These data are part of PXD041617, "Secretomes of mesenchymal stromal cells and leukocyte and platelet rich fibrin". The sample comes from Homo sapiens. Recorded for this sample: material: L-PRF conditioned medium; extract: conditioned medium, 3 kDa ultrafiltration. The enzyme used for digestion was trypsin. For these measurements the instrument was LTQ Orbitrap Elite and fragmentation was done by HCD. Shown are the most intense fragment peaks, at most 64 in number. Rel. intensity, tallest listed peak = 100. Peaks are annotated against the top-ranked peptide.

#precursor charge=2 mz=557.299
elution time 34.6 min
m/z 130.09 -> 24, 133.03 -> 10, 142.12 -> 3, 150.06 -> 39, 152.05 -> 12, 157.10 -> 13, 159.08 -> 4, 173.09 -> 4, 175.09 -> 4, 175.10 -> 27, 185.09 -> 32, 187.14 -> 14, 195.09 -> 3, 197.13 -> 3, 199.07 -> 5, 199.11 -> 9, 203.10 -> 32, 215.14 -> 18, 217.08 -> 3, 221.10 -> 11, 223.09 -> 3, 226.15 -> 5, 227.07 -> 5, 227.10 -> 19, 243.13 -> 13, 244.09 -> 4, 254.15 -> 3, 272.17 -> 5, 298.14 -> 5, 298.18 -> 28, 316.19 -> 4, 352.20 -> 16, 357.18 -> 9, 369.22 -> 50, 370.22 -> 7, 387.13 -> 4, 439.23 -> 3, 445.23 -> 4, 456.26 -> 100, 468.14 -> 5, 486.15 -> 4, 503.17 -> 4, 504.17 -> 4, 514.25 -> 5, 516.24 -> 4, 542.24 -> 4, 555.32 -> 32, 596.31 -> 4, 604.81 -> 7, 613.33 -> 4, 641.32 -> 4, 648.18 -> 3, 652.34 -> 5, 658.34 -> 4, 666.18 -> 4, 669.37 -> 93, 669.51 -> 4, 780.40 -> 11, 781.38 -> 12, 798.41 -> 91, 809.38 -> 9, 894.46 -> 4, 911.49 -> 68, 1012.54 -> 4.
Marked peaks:
- 272.17: y2 +PR
- 369.22: y3 +P
- 456.26: y4 +S
- 555.32: y5 +V
- 669.37: y6 +N
- 798.41: y7 +E
- 911.49: y8 +L
- 1012.54: y9 +T
- 203.10: b2 +TT
- 316.19: b3 +L
- 445.23: b4 +E
- 658.34: b6 +NV
- 352.20: y3-NH3
- 439.23: y4-NH3
- 652.34: y6-NH3
- 780.40: y7-H2O
- 781.38: y7-NH3
- 894.46: y8-NH3
- 185.09: b2-H2O
- 298.18: b3-H2O
- 542.24: b5-NH3
- 641.32: b6-NH3
- 175.10: a2
- 187.14: int(TL-CO)
- 197.13: int(TL-H2O)
- 215.14: int(TL)
- 243.13: int(LE)
- 244.09: int(EN)
- 357.18: int(LEN)
Leading candidate: TTLENVSPPR
Posterior probability: 0.99
Next best: none
Monoisotopic mass: 1112.5826 Da
Share of listed intensity explained: 73%
Bonds covered: 8 of 9
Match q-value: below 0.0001
Neutral mass: 1112.583 Da
Termini: one end was not made by the enzyme